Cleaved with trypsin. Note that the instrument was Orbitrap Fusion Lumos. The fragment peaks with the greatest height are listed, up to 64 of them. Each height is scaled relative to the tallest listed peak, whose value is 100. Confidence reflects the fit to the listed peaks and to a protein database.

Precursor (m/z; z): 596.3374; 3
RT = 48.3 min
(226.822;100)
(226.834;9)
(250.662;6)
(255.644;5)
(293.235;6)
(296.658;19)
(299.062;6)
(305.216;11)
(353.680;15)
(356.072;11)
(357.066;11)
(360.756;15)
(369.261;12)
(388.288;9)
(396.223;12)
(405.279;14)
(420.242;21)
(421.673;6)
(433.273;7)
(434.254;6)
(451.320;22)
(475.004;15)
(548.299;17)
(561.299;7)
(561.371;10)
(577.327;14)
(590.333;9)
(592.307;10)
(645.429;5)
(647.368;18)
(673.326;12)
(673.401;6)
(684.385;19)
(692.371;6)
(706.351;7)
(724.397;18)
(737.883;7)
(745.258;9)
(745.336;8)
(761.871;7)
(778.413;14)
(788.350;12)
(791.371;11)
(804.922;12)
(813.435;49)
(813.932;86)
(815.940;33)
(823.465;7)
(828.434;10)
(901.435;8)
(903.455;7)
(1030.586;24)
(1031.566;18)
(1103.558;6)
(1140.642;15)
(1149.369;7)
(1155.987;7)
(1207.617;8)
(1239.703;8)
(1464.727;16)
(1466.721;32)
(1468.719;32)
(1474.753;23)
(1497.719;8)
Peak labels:
y3²⁺ 360.76
y7 1140.64
y8 1239.70
y9²⁺ 684.39
b1 420.24
b2 548.30
b3 647.37
b4 778.41
precursor-H2O³⁺ 590.33
cleaved tag 305.22
Suggested sequence: [TMTpro]-DQVMSSDK[TMTpro]LR
Match confidence: 0.90
Modifications: a TMTpro tag on the N-terminus and a TMTpro tag on K8; Elemental formula: C63[13C]14H133N17[15N]4O24S; Calculated monoisotopic mass: 1785.9904 Da; Intensity explained: 15%; Precursor neutral mass: 1785.990 Da; Order not fixed by the main ion series: S5-D7, K8-R10